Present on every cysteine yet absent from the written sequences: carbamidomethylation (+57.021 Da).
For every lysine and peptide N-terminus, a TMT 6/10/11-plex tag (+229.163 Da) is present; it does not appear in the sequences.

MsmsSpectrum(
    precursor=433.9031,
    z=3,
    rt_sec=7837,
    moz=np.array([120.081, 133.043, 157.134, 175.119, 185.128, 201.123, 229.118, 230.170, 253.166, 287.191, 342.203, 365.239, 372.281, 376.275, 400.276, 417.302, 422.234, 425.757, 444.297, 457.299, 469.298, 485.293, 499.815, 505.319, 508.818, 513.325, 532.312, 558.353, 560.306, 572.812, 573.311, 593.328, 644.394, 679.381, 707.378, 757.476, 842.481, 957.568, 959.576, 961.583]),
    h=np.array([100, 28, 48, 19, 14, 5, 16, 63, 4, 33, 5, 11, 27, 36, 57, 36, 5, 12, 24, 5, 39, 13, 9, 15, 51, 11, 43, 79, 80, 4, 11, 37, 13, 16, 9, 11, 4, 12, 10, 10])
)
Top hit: GLCFCGK [strong]
Modifications: only the fixed ones
Calculated monoisotopic mass: 1298.6881 Da
Mass error: -0.5 ppm
Share of listed intensity explained: 52%
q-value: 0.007
Organism: Homo sapiens
Measured neutral mass: 1298.687 Da
Residues whose order the peaks leave open: C5-G6
Marked peaks: 376.28 = y1; 593.33 = y3; 287.19 = b1; 400.28 = b2; 560.31 = b3; 707.38 = b4; 372.28 = a2; 532.31 = a3; 679.38 = a4; 120.08 = imm F; 133.04 = imm C(cam); 230.17 = whole tag

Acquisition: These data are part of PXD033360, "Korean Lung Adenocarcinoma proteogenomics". Organism of origin: Homo sapiens. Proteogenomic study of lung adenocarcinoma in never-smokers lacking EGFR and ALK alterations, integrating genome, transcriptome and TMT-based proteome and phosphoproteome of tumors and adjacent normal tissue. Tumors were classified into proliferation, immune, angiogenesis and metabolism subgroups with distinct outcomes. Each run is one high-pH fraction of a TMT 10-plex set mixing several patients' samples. Enzymatic digestion was performed using trypsin. Spectra were recorded on Q Exactive using HCD fragmentation.